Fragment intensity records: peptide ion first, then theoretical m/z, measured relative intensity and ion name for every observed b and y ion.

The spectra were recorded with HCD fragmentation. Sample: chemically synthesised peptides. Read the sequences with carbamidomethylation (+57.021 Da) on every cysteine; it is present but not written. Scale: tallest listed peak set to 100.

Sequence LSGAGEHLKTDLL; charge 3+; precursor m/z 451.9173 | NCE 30
132.102,"31" "y1"
201.123,"38" "b2"
245.186,"20" "y2"
258.145,"1" "b3"
329.182,"1" "b4"
360.213,"1" "y3"
420.253,"11" "y7++"
447.246,"3" "b9++"
461.261,"2" "y4"
484.774,"2" "y8++"
497.769,"22" "b10++"
513.285,"15" "y9++"
548.803,"11" "y10++"
555.283,"41" "b11++"
577.314,"52" "y11++"
589.356,"16" "y5"
611.825,"19" "b12++"
620.830,"100" "y12++"
652.305,"13" "b7"
702.440,"11" "y6"
839.499,"12" "y7"
893.484,"2" "b9"
968.541,"1" "y8"
1025.563,"3" "y9"
1096.600,"1" "y10"
1109.559,"6" "b11"

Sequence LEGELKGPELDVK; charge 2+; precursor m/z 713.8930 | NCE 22
147.113,"23" "y1"
243.134,"14" "b2"
246.181,"100" "y2"
300.155,"4" "b3"
361.208,"4" "y3"
429.198,"19" "b4"
474.292,"9" "y4"
542.282,"18" "b5"
591.306,"17" "b11++"
592.830,"65" "y11++"
640.840,"4" "b12++"
657.351,"16" "y12++"
670.377,"15" "b6"
700.388,"7" "y6"
727.398,"8" "b7"
757.409,"61" "y7"
885.504,"23" "y8"
953.494,"8" "b9"
998.588,"14" "y9"
1181.605,"90" "b11"
1184.652,"8" "y11"
1280.673,"16" "b12"

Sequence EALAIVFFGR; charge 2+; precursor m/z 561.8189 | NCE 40
175.119,"17" "y1"
201.087,"61" "b2"
232.140,"9" "y2"
314.171,"31" "b3"
379.209,"17" "y3"
385.208,"12" "b4"
498.292,"1" "b5"
526.277,"57" "y4"
625.346,"100" "y5"
738.430,"64" "y6"
809.467,"60" "y7"
922.551,"15" "y8"
993.588,"2" "y9"

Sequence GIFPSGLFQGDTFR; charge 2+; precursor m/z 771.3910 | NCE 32
171.113,"16" "b2"
175.119,"6" "y1"
318.181,"7" "b3"
322.187,"3" "y2"
415.234,"1" "b4"
423.235,"22" "y3"
435.709,"2" "y7++"
502.266,"8" "b5"
538.262,"4" "y4"
559.287,"2" "b6"
564.278,"2" "y10++"
595.283,"30" "y5"
612.804,"82" "y11++"
672.372,"1" "b7"
686.338,"33" "y12++"
723.342,"31" "y6"
819.440,"1" "b8"
870.410,"65" "y7"
983.495,"14" "y8"
1040.516,"38" "y9"
1119.547,"1" "b11"
1127.548,"55" "y10"
1224.601,"100" "y11"
1371.669,"6" "y12"

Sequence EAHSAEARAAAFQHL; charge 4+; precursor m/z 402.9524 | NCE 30
132.102,"18" "y1"
269.161,"100" "y2"
272.648,"20" "y4++"
338.146,"8" "b3"
397.219,"25" "y3"
457.254,"5" "y8++"
492.772,"24" "y9++"
497.739,"10" "b10++"
533.257,"10" "b11++"
544.288,"39" "y4"
557.294,"7" "y10++"
592.812,"3" "y11++"
615.325,"8" "y5"
636.328,"6" "y12++"

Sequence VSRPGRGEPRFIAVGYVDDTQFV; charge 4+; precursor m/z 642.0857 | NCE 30
118.086,"12" "y1"
265.155,"50" "y2"
420.228,"11" "b8++"
527.299,"8" "b15+++"
581.653,"26" "b16+++"
614.676,"51" "b17+++"
620.339,"4" "b11++"
653.018,"47" "b18+++"
691.361,"100" "b19+++"
725.043,"42" "b20+++"
767.729,"100" "b21+++"
816.752,"6" "b22+++"
871.976,"6" "b16++"
979.024,"7" "b18++"

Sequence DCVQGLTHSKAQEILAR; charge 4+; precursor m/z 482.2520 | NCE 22
175.119,"2" "y1"
276.065,"23" "b2"
359.240,"2" "y3"
375.133,"3" "b3"
384.888,"2" "y10+++"
456.265,"4" "y12+++"
475.272,"18" "y13+++"
517.958,"32" "y14+++"
550.981,"100" "y15+++"
576.828,"4" "y10++"
604.325,"2" "y16+++"
627.352,"4" "y11++"
712.404,"11" "y13++"

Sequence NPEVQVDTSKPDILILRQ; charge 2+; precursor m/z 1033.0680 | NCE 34
147.076,"13" "y1"
212.103,"64" "b2"
341.146,"83" "b3"
416.262,"9" "y3"
440.214,"37" "b4"
529.346,"8" "y4"
568.273,"23" "b5"
642.430,"15" "y5"
667.341,"14" "b6"
755.514,"55" "y6"
782.368,"7" "b7"
813.465,"9" "y14++"
862.999,"16" "y15++"
967.594,"100" "y8"
976.047,"24" "y17++"
1095.688,"24" "y9"
1182.720,"26" "y10"
1283.768,"54" "y11"
1398.795,"86" "y12"
1497.864,"53" "y13"
1625.922,"64" "y14"
1724.990,"24" "y15"
1854.033,"7" "y16"

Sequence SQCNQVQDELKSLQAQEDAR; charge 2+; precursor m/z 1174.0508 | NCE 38
175.119,"22" "y1"
216.098,"36" "b2"
246.156,"100" "y2"
361.183,"9" "y3"
376.129,"24" "b3"
618.230,"12" "b5"
689.321,"45" "y6"
817.380,"30" "y7"
930.464,"23" "y8"
1017.496,"88" "y9"
1145.591,"36" "y10"
1387.718,"13" "y12"
1502.745,"10" "y13"
1630.803,"8" "y14"

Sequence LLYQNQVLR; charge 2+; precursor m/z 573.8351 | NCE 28
175.119,"100" "y1"
288.203,"40" "y2"
387.271,"42" "y3"
518.297,"10" "b4"
760.399,"49" "b6"
859.467,"59" "b7"
972.551,"22" "b8"

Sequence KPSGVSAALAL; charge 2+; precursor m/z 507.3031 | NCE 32
132.102,"46" "y1"
203.139,"43" "y2"
226.155,"3" "b2"
313.187,"3" "b3"
314.177,"4" "b7++"
349.695,"13" "b8++"
406.237,"3" "b9++"
469.277,"4" "b5"
627.346,"18" "b7"
698.383,"100" "b8"
811.467,"87" "b9"
882.504,"34" "b10"